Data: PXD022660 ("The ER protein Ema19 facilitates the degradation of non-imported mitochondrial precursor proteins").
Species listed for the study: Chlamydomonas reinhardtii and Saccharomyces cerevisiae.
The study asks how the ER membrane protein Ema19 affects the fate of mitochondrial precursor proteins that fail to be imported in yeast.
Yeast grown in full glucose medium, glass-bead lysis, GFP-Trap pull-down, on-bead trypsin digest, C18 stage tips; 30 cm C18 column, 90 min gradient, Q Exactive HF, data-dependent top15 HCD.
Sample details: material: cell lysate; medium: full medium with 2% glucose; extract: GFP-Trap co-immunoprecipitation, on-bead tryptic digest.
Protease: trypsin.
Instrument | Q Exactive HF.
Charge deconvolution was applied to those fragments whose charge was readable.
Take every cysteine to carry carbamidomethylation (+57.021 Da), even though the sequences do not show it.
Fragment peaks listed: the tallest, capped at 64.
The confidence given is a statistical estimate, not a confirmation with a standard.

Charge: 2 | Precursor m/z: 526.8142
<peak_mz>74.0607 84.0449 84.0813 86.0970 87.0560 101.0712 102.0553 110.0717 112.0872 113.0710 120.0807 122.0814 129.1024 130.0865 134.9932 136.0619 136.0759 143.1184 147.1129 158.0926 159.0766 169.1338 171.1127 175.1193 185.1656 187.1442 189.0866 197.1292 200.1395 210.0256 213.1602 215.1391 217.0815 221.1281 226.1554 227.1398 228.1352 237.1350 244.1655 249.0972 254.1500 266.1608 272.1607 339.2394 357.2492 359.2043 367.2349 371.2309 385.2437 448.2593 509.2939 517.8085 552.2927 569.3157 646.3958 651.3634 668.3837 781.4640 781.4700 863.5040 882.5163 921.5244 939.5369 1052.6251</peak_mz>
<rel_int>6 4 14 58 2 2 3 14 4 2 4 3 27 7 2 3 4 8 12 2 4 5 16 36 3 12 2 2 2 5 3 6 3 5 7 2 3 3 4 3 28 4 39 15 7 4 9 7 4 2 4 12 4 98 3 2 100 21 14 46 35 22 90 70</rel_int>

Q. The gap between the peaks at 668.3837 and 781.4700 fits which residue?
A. Here the gap is 113.0863, a match for leucine or isoleucine (L/I) with its residue mass of 113.0841.

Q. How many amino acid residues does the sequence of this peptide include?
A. 9 amino acid residues.

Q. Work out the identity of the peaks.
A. 74.0607 = imm. T; 84.0449 = imm. E-H2O; 84.0813 = imm. K-NH3; 86.0970 = imm. L/I; 102.0553 = imm. E; 110.0717 = imm. H; 112.0872 = imm. R-NH3; 143.1184 = a2+; 158.0926 = y1-NH3+; 159.0766 = internal GT; 171.1127 = b2+; 175.1193 = y1+; 185.1656 = internal IV-CO; 187.1442 = internal TI-CO; 197.1292 = internal TI-H2O; 213.1602 = internal IV; 215.1391 = internal TI; 237.1350 = internal VH; 244.1655 = a3+; 254.1500 = b3-H2O+; 266.1608 = internal HK; 272.1607 = b3+; 357.2492 = a4+; 367.2349 = b4-H2O+; 371.2309 = internal GTIV; 385.2437 = b4+; 517.8085 = precursor-H2O++; 552.2927 = y4-NH3+; 569.3157 = y4+; 651.3634 = y5-NH3+; 668.3837 = y5+; 781.4700 = y6+; 882.5163 = y7+; 921.5244 = y8-H2O+; 939.5369 = y8+; 1052.6251 = precursor+

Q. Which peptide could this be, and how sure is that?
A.
  IGTIVHKER, probability 99%

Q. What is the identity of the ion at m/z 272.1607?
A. The signal at m/z 272.1607 corresponds to b3+, namely the first 3 residues (IGT), charge 1+.

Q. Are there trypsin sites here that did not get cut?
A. Yes: after K7 (1 in all).